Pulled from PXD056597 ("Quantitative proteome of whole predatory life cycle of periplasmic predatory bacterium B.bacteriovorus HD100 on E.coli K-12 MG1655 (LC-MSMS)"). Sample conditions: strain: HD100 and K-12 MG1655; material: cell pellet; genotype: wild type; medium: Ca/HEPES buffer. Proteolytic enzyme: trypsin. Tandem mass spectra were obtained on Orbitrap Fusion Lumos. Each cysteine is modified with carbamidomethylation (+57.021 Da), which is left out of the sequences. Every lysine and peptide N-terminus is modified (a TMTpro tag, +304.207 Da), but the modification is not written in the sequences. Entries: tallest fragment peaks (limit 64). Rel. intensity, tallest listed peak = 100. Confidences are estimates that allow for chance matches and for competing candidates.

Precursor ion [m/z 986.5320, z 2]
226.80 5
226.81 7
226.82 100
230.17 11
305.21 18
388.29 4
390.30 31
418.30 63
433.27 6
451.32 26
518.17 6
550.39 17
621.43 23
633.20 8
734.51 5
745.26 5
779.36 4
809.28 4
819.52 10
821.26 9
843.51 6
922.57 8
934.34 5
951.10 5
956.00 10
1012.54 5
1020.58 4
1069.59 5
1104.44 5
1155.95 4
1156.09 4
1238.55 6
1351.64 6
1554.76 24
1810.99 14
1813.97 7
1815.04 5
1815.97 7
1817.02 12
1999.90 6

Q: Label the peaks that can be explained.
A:
305.21 → whole tag
390.30 → a1
418.30 → b1
451.32 → y1
550.39 → y2
621.43 → y3
633.20 → int. PMCED
734.51 → y4
922.57 → y6
1020.58 → y7-NH3
1238.55 → b8
1351.64 → b9
1554.76 → y11

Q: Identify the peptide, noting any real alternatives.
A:
  IPMCEDGMIAVK - 0.99

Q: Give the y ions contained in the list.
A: y1, y2, y3, y4, y6 and y11.

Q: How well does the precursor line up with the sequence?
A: The calculated value is m/z 986.5317, and the resulting error is +0.3 ppm.

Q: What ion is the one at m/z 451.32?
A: m/z 451.32 is y1: the last residue (K), charge 1+.